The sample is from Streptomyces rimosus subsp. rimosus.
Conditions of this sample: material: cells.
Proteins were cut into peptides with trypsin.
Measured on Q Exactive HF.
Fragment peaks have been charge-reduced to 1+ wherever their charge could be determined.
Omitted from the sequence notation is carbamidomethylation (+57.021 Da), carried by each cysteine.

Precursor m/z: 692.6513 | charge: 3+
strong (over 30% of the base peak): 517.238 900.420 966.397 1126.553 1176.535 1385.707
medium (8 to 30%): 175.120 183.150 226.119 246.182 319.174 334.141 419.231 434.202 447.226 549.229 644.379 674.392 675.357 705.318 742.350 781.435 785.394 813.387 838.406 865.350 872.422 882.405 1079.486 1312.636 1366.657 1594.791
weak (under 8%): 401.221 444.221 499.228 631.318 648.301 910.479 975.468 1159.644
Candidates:
1) RSDGTPQASPLTCGVDDSGR | 99%
Modifications: only the fixed ones | Elemental formula: C81H134N28O34S | Calculated mass: 2074.9338 Da | Share of listed intensity explained: 56% | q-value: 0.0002 | Organism: Streptomyces rimosus | Precursor neutral mass: 2074.932 Da
Peak identities: 175.120 [y1], 226.119 [internal PQ], 319.174 [y3], 434.202 [y4], 499.228 [b5-H2O], 517.238 [b5], 549.229 [y5], 648.301 [y6], 705.318 [y7], 742.350 [b7], 785.394 [a8], 813.387 [b8], 865.350 [y8], 872.422 [a9], 882.405 [b9-H2O], 900.420 [b9], 966.397 [y9], 1079.486 [y10], 1176.535 [y11]